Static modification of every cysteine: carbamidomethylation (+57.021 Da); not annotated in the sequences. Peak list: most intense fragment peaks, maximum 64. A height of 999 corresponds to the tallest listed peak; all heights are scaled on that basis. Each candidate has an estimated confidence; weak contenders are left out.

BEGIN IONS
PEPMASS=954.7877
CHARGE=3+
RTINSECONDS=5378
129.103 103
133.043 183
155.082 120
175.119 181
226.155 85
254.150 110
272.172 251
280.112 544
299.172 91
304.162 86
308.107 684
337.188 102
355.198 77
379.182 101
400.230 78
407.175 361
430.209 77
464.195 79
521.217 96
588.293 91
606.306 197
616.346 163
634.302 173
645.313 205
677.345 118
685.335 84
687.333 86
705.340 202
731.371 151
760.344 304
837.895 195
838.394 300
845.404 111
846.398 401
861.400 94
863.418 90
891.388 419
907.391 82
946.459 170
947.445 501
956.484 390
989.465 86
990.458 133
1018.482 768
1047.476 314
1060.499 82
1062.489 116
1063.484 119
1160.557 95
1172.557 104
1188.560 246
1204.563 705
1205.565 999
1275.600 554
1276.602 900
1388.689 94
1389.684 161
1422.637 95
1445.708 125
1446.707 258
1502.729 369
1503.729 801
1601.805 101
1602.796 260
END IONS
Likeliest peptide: ISGEDLM(ox)VQAQPGVTCLGVMN(deam)GGMQPR
Probability: 99%
Lower-ranked matches: n/a
PTMs: oxidation on M7 and deamidation on N21 | Formula: C117H196N34O41S4 | Intensity explained: 22% | Cleavages seen: 14 of 26 | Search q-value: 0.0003 | Precursor neutral mass: 2861.341 Da
Matched peaks: 175.119: y_1, 272.172: y_2, 400.230: y_3, 588.293: y_5, 645.313: y_6, 760.344: y_7, 891.388: y_8, 990.458: y_9, 1047.476: y_10, 1160.557: y_11, 837.895: y_16(2+), 861.400: b_8, 989.465: b_9, 1060.499: b_10, 1188.560: b_11, 1172.557: y_22-NH3(2+), 133.043: imm(C(cam)), 838.394: y_16(2+) isotope

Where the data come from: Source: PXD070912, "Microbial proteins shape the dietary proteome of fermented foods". Recorded for this sample: material: tempeh; extract: SDS lysate, S-Trap tryptic peptides. The peptides come from proteins digested with trypsin. Recorded with HCD fragmentation (instrument: Orbitrap Exploris 480).